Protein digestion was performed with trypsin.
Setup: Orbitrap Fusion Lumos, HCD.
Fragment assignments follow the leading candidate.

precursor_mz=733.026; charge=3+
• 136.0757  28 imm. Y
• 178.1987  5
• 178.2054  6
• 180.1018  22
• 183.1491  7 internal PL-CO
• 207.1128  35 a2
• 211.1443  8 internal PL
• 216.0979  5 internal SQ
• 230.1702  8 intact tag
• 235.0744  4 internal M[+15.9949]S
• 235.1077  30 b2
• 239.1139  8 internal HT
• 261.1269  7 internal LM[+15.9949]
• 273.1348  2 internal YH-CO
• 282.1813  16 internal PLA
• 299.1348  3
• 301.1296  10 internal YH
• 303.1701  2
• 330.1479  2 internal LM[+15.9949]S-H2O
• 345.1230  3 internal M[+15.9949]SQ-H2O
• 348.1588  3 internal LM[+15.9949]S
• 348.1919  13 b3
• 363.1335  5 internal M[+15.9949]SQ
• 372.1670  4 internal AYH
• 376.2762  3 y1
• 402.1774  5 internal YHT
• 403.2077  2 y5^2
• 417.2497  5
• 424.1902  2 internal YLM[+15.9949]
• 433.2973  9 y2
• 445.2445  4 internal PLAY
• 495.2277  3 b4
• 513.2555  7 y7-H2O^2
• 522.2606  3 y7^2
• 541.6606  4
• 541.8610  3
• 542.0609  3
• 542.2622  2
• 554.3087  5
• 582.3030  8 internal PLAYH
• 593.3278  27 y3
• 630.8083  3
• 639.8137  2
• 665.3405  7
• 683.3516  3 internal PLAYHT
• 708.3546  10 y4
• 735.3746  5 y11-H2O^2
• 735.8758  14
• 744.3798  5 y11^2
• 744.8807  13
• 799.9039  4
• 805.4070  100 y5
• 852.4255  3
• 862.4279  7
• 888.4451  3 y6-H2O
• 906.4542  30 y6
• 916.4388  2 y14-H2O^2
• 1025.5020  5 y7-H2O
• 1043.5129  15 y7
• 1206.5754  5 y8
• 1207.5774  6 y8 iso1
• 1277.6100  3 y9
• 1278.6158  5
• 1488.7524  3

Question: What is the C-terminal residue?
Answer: K (lysine).

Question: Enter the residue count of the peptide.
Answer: Its length is 17 residues.

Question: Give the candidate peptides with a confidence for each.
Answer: AYLM[+15.9949]SQPLAYHTPDC[+57.0215]GK[+229.1629] (very high)

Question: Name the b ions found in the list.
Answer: b2, b3 and b4.

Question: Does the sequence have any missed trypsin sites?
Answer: No missed cleavages.